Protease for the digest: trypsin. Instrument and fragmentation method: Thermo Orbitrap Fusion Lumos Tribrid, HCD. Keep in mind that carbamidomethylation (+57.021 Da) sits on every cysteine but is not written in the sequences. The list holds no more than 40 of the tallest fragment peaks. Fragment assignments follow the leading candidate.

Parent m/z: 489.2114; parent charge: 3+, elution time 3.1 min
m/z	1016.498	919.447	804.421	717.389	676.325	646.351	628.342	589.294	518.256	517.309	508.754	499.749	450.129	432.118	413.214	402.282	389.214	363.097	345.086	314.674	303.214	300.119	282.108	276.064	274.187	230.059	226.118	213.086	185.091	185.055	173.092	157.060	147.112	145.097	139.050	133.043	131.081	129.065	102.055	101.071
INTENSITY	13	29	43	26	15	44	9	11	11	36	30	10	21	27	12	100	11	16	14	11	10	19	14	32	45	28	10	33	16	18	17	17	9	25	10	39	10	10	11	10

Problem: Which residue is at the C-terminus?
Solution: Lysine (K).

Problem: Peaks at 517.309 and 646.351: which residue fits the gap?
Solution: The difference is 129.042, which corresponds to glutamate (E), residue mass 129.043.

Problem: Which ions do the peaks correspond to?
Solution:
y3 402.282
y5 646.351
y7 804.421
a1 133.043
y4 517.309
int PD 213.086
b2 276.064
y9++ 508.754
y8 919.447
b4-H2O 432.118
y6 717.389
b4 450.129
int SPD 300.119
b3 363.097
int SP 185.091
b3-H2O 345.086
int SPD-H2O 282.108
y9 1016.498
y5-H2O++ 314.674
imm E 102.055
y9-H2O++ 499.749
y2 303.214
y5-H2O 628.342
y1 147.112

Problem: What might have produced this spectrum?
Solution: CDSSPDSAEDVRK
Estimated probability: 0.99

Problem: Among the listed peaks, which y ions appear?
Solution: y1, y2, y3, y4, y5, y6, y7, y8 and y9.

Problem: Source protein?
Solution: Alpha-2-HS-glycoprotein (AHSG, P02765), residues 132 to 144 (shared; other genes: 1).

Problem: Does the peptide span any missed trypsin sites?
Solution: 1 missed: after R12.